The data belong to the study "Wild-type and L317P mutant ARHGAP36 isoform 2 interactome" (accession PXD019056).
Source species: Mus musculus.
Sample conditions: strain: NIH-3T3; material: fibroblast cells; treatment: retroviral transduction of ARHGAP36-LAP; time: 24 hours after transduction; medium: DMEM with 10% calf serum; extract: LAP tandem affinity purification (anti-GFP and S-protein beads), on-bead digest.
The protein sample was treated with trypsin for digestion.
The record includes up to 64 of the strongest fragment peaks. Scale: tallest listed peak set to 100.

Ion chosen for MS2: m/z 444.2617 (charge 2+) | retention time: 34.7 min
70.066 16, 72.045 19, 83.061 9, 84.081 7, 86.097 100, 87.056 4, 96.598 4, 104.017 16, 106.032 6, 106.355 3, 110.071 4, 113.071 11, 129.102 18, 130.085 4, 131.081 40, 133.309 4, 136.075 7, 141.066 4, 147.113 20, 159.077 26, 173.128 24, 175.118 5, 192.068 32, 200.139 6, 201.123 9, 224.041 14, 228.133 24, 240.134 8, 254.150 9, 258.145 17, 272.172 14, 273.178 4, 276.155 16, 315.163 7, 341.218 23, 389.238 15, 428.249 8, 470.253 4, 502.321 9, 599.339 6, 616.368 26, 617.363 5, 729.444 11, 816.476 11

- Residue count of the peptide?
  Its length is 8 residues.

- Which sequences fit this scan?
  ASLNLIEK
Estimated confidence: 99%
Competing matches: none found

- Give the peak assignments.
  immonium K-NH3 (84.081), immonium L/I (86.097), immonium N (87.056), y1-H2O (129.102), y1-NH3 (130.085), a2 (131.081), b2-H2O (141.066), y1 (147.113), b2 (159.077), internal SL-CO (173.128), internal LN-CO (200.139), internal SL (201.123), internal LN (228.133), b3-H2O (254.150), y2-H2O (258.145), y2 (276.155), internal SLN (315.163), internal LNL (341.218), y3 (389.238), internal SLNL (428.249), y4 (502.321), y5-NH3 (599.339), y5 (616.368), y6 (729.444), y7 (816.476)

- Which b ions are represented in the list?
  b2.

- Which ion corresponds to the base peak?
  m/z 86.097 is due to immonium L/I, that is, the immonium ion of leucine or isoleucine.

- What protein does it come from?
  Importin subunit alpha-1 (Kpna2, P52293), residues 487 to 494.